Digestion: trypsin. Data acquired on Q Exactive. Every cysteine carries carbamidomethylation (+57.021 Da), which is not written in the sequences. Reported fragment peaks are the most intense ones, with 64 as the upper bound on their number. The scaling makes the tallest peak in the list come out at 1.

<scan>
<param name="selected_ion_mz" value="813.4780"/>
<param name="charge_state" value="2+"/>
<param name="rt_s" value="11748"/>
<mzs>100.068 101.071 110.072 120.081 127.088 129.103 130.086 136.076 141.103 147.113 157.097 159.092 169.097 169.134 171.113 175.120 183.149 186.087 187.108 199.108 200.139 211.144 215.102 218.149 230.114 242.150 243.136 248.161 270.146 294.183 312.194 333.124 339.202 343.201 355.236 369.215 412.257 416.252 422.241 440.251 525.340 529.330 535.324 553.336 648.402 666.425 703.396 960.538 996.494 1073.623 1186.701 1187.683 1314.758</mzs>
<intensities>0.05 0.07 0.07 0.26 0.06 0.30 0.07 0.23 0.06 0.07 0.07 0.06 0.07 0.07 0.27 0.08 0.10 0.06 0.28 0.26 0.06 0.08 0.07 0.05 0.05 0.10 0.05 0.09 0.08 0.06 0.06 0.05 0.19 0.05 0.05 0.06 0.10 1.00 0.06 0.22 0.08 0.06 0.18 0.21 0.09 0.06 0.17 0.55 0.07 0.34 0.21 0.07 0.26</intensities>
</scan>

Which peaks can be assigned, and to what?
147.113 = y1, 248.161 = y2, 416.252 = y4, 529.330 = y5, 703.396 = y7, 960.538 = y10, 1073.623 = y11, 1186.701 = y12, 1314.758 = y14, 199.108 = b2, 312.194 = b3, 369.215 = b4, 440.251 = b5, 553.336 = b6, 666.425 = b7, 129.103 = y1-H2O, 130.086 = y1-NH3, 294.183 = b3-H2O, 422.241 = b5-H2O, 535.324 = b6-H2O, 648.402 = b7-H2O, 171.113 = a2, 412.257 = a5, 525.340 = a6, 141.103 = PA-CO internal, 169.097 = PA internal, 183.149 = PI-CO internal, 211.144 = PI internal, 242.150 = IGA internal, 270.146 = PAT internal, 339.202 = PIGA internal, 355.236 = IGAL internal

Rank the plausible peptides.
TPIGALLGSLSSLPATK
Match confidence: 99%

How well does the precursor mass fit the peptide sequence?
Calculated m/z 813.4773 implies an error of +0.9 ppm.

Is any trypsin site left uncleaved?
No, none.

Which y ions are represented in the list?
y1, y2, y4, y5, y7, y10, y11, y12 and y14.

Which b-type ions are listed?
b2, b3, b4, b5, b6 and b7.